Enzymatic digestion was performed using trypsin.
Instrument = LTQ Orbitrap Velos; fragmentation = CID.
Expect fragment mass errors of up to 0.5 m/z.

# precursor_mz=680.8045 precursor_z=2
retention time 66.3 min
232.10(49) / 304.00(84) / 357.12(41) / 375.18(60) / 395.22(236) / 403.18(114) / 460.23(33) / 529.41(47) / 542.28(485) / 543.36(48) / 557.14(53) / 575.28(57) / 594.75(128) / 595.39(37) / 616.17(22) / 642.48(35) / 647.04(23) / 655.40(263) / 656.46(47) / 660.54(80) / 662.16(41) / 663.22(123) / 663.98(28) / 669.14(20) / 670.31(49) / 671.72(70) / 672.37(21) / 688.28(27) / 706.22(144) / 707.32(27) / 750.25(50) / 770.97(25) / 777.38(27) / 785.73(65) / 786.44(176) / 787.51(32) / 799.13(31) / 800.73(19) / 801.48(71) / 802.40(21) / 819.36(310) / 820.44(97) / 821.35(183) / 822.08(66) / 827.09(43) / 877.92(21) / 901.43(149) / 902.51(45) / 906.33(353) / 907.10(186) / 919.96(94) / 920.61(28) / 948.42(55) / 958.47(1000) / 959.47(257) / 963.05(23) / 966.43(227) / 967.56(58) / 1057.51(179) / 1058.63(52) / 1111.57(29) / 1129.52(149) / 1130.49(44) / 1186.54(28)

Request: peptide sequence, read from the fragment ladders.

Converting the precursor at m/z 680.8045 (2+) to neutral mass gives 1359.594 Da.

From a start of water plus a proton (19.018), the y ions read from the C-terminal end:
y2 232.10: +213.08 = a gap that fits G + R, or N + V (order open)
y3 395.22: +163.12 = Y
y4 542.28: +147.06 = F
y5 655.40: +113.12 = L/I
y6 786.44: +131.04 = M
y7 901.43: +114.99 = D
y8 958.47: +57.04 = G
y9 1057.51: +99.04 = V
Delta (MH+ - last y): 303.09 = a gap that fits F + R, or M(+15.99) + R (order open)

b series, N-terminal residue first, counted from a proton (1.007):
b 304.00: +302.99 = a gap that fits F + R, or M(+15.99) + R (order open)
b 403.18: +99.18 = V
b 460.23: +57.05 = G
b 575.28: +115.05 = D
b 706.22: +130.94 = M
b 819.36: +113.14 = L/I
b 966.43: +147.07 = F
b 1129.52: +163.09 = Y
b 1186.54: +57.02 = G
Delta mass, final b ion to full peptide (MH+ minus water): 156.05 = R

Together the steps give <gap 302.99>VGDMLFYGR, with each open stretch written as its mass. Read L as L or I.

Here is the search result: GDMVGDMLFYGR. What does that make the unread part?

- GDM: calculated 303.089, observed 302.99
Its calculated mass is 1359.595 Da, and the precursor gives 1359.594.

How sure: 99%
Fragment annotation:
m/z 232.10: y2
m/z 395.22: y3
m/z 542.28: y4
m/z 655.40: y5
m/z 786.44: y6
m/z 901.43: y7
m/z 958.47: y8
m/z 1057.51: y9
m/z 529.41: y9++
m/z 594.75: y10++
m/z 304.00: b3
m/z 403.18: b4
m/z 460.23: b5
m/z 575.28: b6
m/z 706.22: b7
m/z 819.36: b8
m/z 966.43: b9
m/z 1129.52: b10
m/z 1186.54: b11
m/z 557.14: b6-H2O
m/z 688.28: b7-H2O
m/z 801.48: b8-H2O
m/z 948.42: b9-H2O
m/z 1111.57: b10-H2O
m/z 375.18: a4
m/z 543.36: y4 13C
m/z 656.46: y5 13C
m/z 707.32: b7 13C
m/z 787.51: y6 13C
m/z 802.40: b8-H2O 13C
m/z 820.44: b8 13C
m/z 902.51: y7 13C
m/z 959.47: y8 13C
m/z 967.56: b9 13C
m/z 1058.63: y9 13C
m/z 1130.49: b10 13C